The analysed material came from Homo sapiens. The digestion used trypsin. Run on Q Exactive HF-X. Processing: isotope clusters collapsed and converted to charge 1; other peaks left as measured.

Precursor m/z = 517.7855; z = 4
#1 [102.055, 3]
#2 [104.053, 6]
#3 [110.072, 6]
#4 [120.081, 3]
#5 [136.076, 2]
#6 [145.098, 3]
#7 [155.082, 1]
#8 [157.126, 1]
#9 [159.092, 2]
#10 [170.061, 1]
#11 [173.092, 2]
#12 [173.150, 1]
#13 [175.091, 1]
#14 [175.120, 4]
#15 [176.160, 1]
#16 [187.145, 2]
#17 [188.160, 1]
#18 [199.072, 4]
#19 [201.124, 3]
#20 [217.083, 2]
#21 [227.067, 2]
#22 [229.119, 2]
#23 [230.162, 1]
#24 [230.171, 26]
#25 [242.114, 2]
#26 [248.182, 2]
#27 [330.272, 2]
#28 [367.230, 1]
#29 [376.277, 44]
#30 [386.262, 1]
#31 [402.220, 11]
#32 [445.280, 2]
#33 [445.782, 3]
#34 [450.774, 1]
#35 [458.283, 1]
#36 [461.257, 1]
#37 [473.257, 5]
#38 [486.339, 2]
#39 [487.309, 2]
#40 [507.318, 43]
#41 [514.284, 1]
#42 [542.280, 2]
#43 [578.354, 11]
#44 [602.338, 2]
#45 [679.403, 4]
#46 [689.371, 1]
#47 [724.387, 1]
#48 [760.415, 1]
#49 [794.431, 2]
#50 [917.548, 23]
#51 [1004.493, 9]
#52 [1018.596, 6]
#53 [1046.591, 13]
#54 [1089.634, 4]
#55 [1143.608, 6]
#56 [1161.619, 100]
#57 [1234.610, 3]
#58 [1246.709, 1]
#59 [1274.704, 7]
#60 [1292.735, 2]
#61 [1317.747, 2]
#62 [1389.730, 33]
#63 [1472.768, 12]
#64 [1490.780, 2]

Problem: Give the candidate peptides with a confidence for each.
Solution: [TMT6plex]-GDASK[TMT6plex]EDIDTAMK[TMT6plex] (99%)

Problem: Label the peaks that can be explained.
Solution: 1161.62 b7, 376.28 y1, 507.32 y2, 1389.73 b9, 230.17 intact tag, 917.55 b5, 1046.59 b6, 1472.77 b10-H2O, 578.35 y3, 402.22 b2, 1274.70 b8, 1143.61 b7-H2O, 1018.60 a6, 104.05 imm. M, 473.26 b3, 679.40 y4, 199.07 internal-DT-H2O, 102.06 imm. E, 201.12 internal-DI-CO, 145.10 internal-TA-CO, 602.34 internal-K[TMT6plex]ED, 487.31 internal-K[TMT6plex]E, 542.28 b4-H2O, 229.12 internal-DI, 173.09 internal-TA, 1490.78 b10, 217.08 internal-DT, 794.43 y5, 155.08 internal-TA-H2O, 1246.71 a8, 689.37 internal-SK[TMT6plex]ED

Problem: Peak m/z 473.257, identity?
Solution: Peak m/z 473.257 -> b3: the first 3 residues (GDA), charge 1+.